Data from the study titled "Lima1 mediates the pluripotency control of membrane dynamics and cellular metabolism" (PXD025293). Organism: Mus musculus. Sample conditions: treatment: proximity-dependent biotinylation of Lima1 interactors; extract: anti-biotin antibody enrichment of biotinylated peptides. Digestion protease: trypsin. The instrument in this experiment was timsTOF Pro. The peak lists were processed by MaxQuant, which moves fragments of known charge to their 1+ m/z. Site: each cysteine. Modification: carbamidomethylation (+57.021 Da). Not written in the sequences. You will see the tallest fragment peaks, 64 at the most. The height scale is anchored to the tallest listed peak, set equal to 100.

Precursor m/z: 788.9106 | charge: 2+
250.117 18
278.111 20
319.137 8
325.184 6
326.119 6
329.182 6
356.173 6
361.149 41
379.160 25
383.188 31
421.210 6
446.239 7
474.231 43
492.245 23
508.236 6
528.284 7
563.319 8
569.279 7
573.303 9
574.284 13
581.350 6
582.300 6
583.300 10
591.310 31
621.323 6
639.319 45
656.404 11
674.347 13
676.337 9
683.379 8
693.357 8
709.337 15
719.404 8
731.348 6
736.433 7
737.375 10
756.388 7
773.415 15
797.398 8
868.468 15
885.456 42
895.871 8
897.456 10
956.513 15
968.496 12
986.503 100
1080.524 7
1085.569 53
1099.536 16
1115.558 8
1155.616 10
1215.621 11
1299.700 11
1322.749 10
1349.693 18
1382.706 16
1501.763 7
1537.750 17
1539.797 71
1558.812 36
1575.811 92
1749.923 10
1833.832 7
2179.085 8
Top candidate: NYTLVTVFGNLHQA
Certainty: 99%
Monoisotopic mass: 1575.8045 Da; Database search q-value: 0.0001; Taxon: Mus musculus; Observed mass: 1575.807 Da; Specificity: one end was not made by the enzyme
Peak identities:
250.117 18 a2+
278.111 20 b2+
319.137 8 internal FGN
325.184 6 ?
326.119 6 ?
329.182 6 ?
356.173 6 ?
361.149 41 b3-H2O+
379.160 25 b3+
383.188 31 ?
421.210 6 ?
446.239 7 ?
474.231 43 b4-H2O+
492.245 23 b4+
508.236 6 ?
528.284 7 ?
563.319 8 a5+
569.279 7 ?
573.303 9 b5-H2O+
574.284 13 b5-NH3+
581.350 6 ?
582.300 6 y5+
583.300 10 ?
591.310 31 b5+
621.323 6 ?
639.319 45 y6+
656.404 11 ?
674.347 13 b6-H2O+
676.337 9 ?
683.379 8 ?
693.357 8 ?
709.337 15 ?
719.404 8 ?
731.348 6 ?
736.433 7 ?
737.375 10 ?
756.388 7 ?
773.415 15 b7-H2O+
797.398 8 ?
868.468 15 ?
885.456 42 y8+
895.871 8 ?
897.456 10 ?
956.513 15 ?
968.496 12 y9-H2O+
986.503 100 y9+
1080.524 7 ?
1085.569 53 y10+
1099.536 16 ?
1115.558 8 ?
1155.616 10 ?
1215.621 11 ?
1299.700 11 y12+
1322.749 10 ?
1349.693 18 ?
1382.706 16 ?
1501.763 7 ?
1537.750 17 ?
1539.797 71 ?
1558.812 36 ?
1575.811 92 ?
1749.923 10 ?
1833.832 7 ?
2179.085 8 ?